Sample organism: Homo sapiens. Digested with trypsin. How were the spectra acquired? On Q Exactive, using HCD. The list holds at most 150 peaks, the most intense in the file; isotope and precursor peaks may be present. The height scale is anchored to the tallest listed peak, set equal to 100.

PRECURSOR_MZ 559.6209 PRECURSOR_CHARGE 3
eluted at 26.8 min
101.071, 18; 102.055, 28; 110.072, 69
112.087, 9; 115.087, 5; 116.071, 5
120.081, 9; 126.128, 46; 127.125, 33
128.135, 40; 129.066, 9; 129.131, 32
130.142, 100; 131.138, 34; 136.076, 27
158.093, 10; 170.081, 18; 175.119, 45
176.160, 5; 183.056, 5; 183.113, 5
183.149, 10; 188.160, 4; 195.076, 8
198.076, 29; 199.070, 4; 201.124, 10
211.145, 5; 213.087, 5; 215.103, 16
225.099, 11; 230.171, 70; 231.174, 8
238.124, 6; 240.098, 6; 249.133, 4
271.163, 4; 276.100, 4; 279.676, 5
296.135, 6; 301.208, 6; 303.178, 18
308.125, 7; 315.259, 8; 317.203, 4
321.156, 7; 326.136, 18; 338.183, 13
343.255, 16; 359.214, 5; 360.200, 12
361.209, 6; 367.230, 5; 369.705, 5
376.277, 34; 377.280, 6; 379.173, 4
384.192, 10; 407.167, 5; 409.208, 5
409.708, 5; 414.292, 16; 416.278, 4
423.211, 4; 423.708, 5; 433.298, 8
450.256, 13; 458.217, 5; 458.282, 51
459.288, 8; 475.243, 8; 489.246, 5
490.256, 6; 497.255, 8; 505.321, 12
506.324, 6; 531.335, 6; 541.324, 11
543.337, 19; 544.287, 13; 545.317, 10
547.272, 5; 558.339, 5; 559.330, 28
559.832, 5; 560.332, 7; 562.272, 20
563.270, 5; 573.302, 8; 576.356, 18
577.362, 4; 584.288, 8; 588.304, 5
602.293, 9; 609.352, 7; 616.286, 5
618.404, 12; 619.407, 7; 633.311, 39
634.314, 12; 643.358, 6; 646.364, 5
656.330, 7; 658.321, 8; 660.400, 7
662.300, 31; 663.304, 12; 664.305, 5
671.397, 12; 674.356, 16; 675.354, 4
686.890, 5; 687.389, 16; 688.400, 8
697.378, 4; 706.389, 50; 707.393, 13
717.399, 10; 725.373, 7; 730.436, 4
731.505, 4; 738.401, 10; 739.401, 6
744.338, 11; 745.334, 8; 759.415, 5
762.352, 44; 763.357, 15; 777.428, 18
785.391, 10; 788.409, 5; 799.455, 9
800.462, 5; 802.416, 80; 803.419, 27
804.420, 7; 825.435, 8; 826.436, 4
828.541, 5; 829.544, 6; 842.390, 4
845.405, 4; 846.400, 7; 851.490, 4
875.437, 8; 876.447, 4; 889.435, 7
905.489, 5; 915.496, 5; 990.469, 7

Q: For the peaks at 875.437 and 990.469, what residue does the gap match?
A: Here the gap is 115.032, a match for aspartate (D) with its residue mass of 115.027.

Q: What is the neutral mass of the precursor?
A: 1675.841 Da. Working: subtract the proton mass 1.00728 from the m/z, then multiply by 3.

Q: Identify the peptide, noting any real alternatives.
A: [TMT6plex]-IDTQDIEASHYR, probability 99%

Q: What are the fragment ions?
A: 175.12 -> y1, 338.18 -> y2, 475.24 -> y3, 238.12 -> y3++, 562.27 -> y4, 633.31 -> y5, 762.35 -> y6, 875.44 -> y7, 990.47 -> y8, 343.26 -> b1, 458.28 -> b2, 687.39 -> b4, 802.42 -> b5, 915.50 -> b6, 158.09 -> y1-NH3, 321.16 -> y2-NH3, 458.22 -> y3-NH3, 616.29 -> y5-NH3, 744.34 -> y6-H2O, 541.32 -> b3-H2O, 785.39 -> b5-NH3, 315.26 -> a1, 531.34 -> a3, 296.14 -> internal ASH, 101.07 -> imm Q, 102.06 -> imm E, 110.07 -> imm H, 112.09 -> imm R-NH3, 136.08 -> imm Y, 230.17 -> whole tag, 126.13 -> reporter, 127.13 -> reporter, 128.14 -> reporter, 129.13 -> reporter, 130.14 -> reporter, 131.14 -> reporter, 231.17 -> whole tag iso1, 459.29 -> b2 iso1, 563.27 -> y4 iso1, 634.31 -> y5 iso1, 763.36 -> y6 iso1, 803.42 -> b5 iso1, 804.42 -> b5 iso2, 876.45 -> y7 iso1

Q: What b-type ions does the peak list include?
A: b1, b2, b4, b5 and b6.

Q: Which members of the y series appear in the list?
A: y1, y2, y3, y4, y5, y6, y7 and y8.